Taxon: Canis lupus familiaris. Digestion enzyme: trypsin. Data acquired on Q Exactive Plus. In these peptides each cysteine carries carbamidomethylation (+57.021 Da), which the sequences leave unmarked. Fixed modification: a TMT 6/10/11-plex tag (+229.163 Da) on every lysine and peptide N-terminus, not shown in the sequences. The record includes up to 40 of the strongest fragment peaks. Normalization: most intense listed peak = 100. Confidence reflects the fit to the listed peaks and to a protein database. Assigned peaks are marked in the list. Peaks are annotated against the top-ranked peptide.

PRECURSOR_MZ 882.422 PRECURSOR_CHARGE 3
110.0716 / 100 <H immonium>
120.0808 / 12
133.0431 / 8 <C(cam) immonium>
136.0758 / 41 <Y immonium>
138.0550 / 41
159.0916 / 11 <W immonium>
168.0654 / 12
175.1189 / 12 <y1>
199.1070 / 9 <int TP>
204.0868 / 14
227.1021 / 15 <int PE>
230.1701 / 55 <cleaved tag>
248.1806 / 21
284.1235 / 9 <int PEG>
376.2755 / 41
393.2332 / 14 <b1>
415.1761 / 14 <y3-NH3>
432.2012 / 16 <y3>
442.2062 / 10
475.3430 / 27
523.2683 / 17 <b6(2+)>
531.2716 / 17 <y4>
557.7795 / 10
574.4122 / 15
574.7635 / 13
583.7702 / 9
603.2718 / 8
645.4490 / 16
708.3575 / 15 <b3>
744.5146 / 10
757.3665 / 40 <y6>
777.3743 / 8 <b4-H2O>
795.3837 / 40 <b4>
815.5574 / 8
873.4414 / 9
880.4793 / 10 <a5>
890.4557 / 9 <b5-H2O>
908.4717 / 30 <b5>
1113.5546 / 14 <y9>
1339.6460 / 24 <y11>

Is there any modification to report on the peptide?
No modifications to list.

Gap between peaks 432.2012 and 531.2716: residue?
Peak-to-peak difference 99.0704; matches valine (V), residue mass 99.0684.

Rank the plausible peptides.
YWESIHCTPEGWIPEVPCR
Confidence in the match: confident, 99%

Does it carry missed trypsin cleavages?
No, none.